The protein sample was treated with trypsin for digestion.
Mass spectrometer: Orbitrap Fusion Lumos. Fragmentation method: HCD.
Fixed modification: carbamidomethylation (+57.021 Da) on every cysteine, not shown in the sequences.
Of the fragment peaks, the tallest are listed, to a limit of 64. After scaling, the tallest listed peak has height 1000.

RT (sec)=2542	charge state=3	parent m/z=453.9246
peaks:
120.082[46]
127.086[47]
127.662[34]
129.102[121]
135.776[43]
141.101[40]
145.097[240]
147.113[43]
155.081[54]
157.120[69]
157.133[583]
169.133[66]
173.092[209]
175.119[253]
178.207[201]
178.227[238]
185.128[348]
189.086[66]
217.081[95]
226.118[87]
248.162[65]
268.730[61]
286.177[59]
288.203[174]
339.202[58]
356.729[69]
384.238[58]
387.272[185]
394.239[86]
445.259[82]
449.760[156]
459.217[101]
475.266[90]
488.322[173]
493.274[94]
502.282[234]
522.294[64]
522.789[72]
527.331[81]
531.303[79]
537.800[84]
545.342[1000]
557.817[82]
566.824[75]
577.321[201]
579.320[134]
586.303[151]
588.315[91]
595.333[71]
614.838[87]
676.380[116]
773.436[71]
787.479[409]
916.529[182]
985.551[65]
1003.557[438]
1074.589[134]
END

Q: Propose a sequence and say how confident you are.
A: LATASEK(+114.04)GTVIR
ID confidence: almost certain
Lower-ranked matches: -

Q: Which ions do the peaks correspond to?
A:
m/z 175.119: y(1)
m/z 288.203: y(2)
m/z 387.272: y(3)
m/z 488.322: y(4)
m/z 545.342: y(5)
m/z 787.479: y(6)
m/z 394.239: y(6)++
m/z 916.529: y(7)
m/z 1003.557: y(8)
m/z 502.282: y(8)++
m/z 1074.589: y(9)
m/z 537.800: y(9)++
m/z 588.315: y(10)++
m/z 185.128: b(2)
m/z 286.177: b(3)
m/z 527.331: y(5)-H2O
m/z 449.760: y(7)-H2O++
m/z 985.551: y(8)-H2O
m/z 493.274: y(8)-H2O++
m/z 579.320: y(10)-H2O++
m/z 614.838: y(11)-H2O++
m/z 339.202: b(4)-H2O
m/z 157.133: a(2)
m/z 145.097: int AT-CO
m/z 155.081: int AT-H2O
m/z 173.092: int AT
m/z 189.086: int SE-CO
m/z 217.081: int SE
m/z 459.217: int SEK(+114.04)